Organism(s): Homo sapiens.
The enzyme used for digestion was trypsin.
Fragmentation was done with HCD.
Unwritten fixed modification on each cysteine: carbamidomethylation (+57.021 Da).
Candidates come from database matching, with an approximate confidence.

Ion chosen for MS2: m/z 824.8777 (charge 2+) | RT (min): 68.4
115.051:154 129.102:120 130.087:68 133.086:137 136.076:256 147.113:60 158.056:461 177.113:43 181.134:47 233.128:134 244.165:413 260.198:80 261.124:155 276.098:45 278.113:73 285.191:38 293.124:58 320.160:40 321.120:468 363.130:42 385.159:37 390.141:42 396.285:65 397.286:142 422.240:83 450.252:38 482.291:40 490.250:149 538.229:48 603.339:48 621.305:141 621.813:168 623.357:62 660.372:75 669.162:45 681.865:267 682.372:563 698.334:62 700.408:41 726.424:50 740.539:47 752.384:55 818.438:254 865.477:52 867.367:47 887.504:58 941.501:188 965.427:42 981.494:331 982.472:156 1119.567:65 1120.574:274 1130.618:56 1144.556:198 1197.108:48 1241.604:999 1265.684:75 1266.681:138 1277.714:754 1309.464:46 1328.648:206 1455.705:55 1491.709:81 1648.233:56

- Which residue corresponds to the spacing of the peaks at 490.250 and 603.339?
  Observed 113.089, residue mass 113.084, matched to leucine or isoleucine (L/I).

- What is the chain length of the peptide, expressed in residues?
  13 amino acid residues.

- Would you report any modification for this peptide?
  Yes, modified as follows: carbamylation on the N-terminus.

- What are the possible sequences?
  1. [Carbamyl]-NYSPYYNTIDDLK | 99%

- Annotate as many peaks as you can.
  y1-18	129.102
y1-17	130.087
Imm-Y	136.076
y1	147.113
b1	158.056
internal-PY-28	233.128
y2	260.198
internal-PY	261.124
internal-YN	278.113
a2	293.124
b2	321.120
b3-18	390.141
y4	490.250
internal-PYYN	538.229
y5	603.339
y10^2	621.305
y7	818.438
y8	981.494
y9	1144.556
y10	1241.604
y11	1328.648
y12	1491.709